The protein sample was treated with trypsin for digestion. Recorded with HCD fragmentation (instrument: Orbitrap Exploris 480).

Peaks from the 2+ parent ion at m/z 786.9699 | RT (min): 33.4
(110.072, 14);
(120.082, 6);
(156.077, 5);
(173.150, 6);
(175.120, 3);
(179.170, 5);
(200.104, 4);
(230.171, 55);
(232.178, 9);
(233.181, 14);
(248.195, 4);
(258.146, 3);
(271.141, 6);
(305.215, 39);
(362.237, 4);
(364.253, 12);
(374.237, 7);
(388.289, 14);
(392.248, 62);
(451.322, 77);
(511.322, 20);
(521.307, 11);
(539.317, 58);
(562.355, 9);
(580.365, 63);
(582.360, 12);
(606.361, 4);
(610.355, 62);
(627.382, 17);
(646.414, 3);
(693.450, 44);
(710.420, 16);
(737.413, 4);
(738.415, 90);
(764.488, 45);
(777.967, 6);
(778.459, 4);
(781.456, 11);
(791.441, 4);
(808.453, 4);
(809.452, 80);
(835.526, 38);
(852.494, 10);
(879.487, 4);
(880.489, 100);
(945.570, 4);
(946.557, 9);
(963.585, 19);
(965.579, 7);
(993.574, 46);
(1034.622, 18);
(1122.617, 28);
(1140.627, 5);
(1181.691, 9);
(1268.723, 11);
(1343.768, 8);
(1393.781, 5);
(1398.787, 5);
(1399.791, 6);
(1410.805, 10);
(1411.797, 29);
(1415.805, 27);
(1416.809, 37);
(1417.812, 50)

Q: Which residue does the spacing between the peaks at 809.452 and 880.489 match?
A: That is a gap of 71.037, so it matches alanine (A) (residue mass 71.037).

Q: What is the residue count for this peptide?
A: Peptide length = 9 residues.

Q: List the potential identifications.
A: [TMTpro]-SFAQAAIEK[TMTpro]
Match confidence: near certain

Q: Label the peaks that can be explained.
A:
451.322 → y1
580.365 → y2
693.450 → y3
764.488 → y4
835.526 → y5
963.585 → y6
1034.622 → y7
1181.691 → y8
392.248 → b1
539.317 → b2
610.355 → b3
738.415 → b4
809.452 → b5
880.489 → b6
993.574 → b7
1122.617 → b8
562.355 → y2-H2O
374.237 → y4-NH3²⁺
945.570 → y6-H2O
946.557 → y6-NH3
521.307 → b2-H2O
791.441 → b5-H2O
364.253 → a1
511.322 → a2
582.360 → a3
710.420 → a4
781.456 → a5
852.494 → a6
965.579 → a7
777.967 → p-H2O²⁺
778.459 → p-NH3²⁺
200.104 → AQ internal
271.141 → AQA internal
120.082 → immonium F
305.215 → cleaved tag

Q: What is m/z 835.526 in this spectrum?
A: m/z 835.526 is identified as y5, representing the last 5 residues (AAIEK), charge 1+.

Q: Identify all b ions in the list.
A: b1, b2, b3, b4, b5, b6, b7 and b8.

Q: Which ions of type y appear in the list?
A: y1, y2, y3, y4, y5, y6, y7 and y8.